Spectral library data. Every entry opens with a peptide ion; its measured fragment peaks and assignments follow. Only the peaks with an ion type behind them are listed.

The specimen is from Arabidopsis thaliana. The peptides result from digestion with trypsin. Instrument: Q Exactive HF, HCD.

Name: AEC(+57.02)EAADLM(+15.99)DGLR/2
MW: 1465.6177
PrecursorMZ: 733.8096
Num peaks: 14
133.043 475 immonium C(cam)
158.095 168 y1-NH3
173.092 313 a2
175.119 462 y1
201.087 391 b2
345.224 320 y3
361.118 999 b3
460.252 207 y4
607.290 261 y5
835.397 610 y7
842.437 261 y8-CH4SO
906.435 750 y8
977.474 771 y9
1106.516 348 y10
Certainty: 90%

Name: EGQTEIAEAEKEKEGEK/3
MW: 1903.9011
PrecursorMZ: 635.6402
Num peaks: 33
101.071 128 immonium Q
102.055 105 a1
129.102 219 y1-H2O
147.113 48 y1
169.060 206 b2-H2O
186.087 201 int GQ
187.070 39 b2
201.087 51 int AE
213.086 111 int TE-H2O
231.098 154 int TE
297.119 604 b3-H2O
315.128 105 b3
333.176 140 y3
387.187 54 int EKE
398.166 195 b4-H2O
524.271 110 y9++
527.211 142 b5-H2O
579.784 92 y10-H2O++
588.792 130 y10++
615.303 34 y11-H2O++
624.307 870 y11++
629.634 129 precursor-H2O+++
671.845 83 y12-H2O++
672.330 35 y12-NH3++
680.852 999 y12++
736.367 146 y13-H2O++
745.371 508 y13++
795.895 746 y14++
847.451 38 y7
851.420 86 y15-NH3++
859.932 40 y15++
888.436 89 y16++
1047.544 64 y9
Certainty: 99%